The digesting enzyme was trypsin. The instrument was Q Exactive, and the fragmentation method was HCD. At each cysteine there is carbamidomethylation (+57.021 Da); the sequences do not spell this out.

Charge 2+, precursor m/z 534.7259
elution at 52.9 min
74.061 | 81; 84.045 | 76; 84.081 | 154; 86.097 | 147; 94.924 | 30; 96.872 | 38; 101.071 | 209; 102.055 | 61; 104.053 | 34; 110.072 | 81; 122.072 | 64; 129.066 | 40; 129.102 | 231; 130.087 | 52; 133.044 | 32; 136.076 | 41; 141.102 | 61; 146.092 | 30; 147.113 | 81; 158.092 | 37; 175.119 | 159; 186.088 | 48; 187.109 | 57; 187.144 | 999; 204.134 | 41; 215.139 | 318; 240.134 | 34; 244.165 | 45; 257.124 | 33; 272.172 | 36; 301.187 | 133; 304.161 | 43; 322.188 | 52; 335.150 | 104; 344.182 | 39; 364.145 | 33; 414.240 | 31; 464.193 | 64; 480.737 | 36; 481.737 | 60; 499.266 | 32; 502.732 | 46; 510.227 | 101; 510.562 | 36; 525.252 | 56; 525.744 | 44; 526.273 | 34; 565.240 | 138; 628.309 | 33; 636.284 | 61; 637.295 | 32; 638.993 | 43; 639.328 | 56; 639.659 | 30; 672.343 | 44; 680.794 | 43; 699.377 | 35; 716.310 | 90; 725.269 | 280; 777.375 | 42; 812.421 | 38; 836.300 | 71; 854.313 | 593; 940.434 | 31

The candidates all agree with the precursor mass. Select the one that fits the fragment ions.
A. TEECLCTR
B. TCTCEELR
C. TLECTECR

C

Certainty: 0.99
Assignments:
74.061 a1
84.045 Imm-E-H2O
86.097 Imm-L/I
102.055 Imm-E
133.044 Imm-C(cam)
158.092 y1-NH3
175.119 y1
187.144 a2
215.139 b2
335.150 y2
344.182 b3
464.193 y3
565.240 y4
725.269 y5
836.300 y6-H2O
854.313 y6